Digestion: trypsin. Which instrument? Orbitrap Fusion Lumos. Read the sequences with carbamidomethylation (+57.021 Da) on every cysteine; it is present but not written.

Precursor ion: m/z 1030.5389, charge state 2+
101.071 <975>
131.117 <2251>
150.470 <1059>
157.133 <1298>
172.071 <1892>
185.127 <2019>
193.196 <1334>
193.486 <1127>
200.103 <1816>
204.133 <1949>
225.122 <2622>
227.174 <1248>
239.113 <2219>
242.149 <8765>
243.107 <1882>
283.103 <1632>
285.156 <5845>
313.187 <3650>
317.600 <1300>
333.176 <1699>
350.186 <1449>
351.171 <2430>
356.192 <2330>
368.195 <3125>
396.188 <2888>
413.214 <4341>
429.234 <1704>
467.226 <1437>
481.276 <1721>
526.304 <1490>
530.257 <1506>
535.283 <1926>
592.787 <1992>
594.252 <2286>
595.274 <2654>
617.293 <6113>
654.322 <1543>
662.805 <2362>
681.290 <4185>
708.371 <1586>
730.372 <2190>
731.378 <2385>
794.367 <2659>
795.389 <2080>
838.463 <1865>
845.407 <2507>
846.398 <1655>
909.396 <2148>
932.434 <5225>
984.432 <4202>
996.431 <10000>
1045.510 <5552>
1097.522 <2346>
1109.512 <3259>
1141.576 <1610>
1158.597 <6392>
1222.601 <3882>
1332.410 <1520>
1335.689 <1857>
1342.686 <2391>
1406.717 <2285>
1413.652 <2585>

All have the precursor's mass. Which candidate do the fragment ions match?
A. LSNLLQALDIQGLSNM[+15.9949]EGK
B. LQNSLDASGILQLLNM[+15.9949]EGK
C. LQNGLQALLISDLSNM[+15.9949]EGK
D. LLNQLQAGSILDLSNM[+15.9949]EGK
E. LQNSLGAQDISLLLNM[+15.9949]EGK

Candidate C: LQNGLQALLISDLSNM[+15.9949]EGK.

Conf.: 0.99
Ion assignments: {"996.431": "y9", "242.149": "b2", "1158.597": "y11-CH4SO", "285.156": "internal-NGL", "1045.510": "y10-CH4SO", "932.434": "y9-CH4SO", "413.214": "b4", "681.290": "y6", "1222.601": "y11", "313.187": "internal-LQA", "1109.512": "y10", "396.188": "b4-NH3", "794.367": "y7", "225.122": "b2-NH3", "356.192": "b3", "594.252": "y5", "1406.717": "y13", "730.372": "y7-CH4SO", "909.396": "y8", "204.133": "y2", "838.463": "b8", "1335.689": "y12", "429.234": "internal-LISD", "333.176": "y3", "708.371": "b7-NH3", "530.257": "y5-CH4SO", "526.304": "b5", "101.071": "Q immonium"}